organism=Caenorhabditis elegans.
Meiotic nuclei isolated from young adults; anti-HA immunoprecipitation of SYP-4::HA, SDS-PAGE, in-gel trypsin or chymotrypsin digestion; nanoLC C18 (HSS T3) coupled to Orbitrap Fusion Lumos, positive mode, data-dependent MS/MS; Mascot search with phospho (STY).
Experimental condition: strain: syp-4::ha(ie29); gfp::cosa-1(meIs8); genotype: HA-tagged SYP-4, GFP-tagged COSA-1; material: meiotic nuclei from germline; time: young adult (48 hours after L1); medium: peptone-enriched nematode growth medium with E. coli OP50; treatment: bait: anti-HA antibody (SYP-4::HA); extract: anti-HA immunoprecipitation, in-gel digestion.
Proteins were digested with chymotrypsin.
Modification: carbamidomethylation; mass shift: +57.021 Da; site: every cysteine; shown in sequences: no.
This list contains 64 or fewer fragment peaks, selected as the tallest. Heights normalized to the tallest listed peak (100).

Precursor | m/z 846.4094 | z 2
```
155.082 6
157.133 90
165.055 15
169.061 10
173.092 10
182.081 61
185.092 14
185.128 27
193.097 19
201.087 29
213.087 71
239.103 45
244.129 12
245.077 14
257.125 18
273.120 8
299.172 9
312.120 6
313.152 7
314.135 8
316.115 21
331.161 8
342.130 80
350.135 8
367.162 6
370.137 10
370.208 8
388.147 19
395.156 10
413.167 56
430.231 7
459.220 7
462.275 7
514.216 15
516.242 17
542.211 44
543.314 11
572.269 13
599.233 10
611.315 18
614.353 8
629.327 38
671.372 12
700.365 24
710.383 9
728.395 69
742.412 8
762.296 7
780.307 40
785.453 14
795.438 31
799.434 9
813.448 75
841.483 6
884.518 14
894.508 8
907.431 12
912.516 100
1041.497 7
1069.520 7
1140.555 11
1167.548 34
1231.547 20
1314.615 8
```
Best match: AIGGASDKLVPDEAEGY (0.99)
Mods: none; Chemical formula: C73H114N18O28; Calculated mass: 1690.8050 Da; Error: -0.4 ppm; Explained intensity: 57%; Backbone bonds with an ion: 9 of 16; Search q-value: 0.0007; Protein match: Dihydrolipoyllysine-residue acetyltransferase component of pyruvate dehydrogenase complex, mitochondrial (dlat-1, Q19749); Neutral mass: 1690.804 Da; Stretches of unproven order: A1-I2, S6-D7, P11-E15
Assignments: a2+ 157.13, y1+ 182.08, b2+ 185.13, y2+ 239.10, internal GGAS 273.12, b4+ 299.17, internal SDK-H2O 313.15, internal DEA 316.12, internal SDK 331.16, internal PDE 342.13, y3-H2O+ 350.14, b5+ 370.21, internal PDEA 413.17, internal PDEAE 542.21, b7+ 572.27, internal PDEAEG 599.23, b8+ 700.37, y7-H2O+ 762.30, y7+ 780.31, a9+ 785.45, b9-H2O+ 795.44, b9+ 813.45, a10+ 884.52, b10-H2O+ 894.51, b10+ 912.52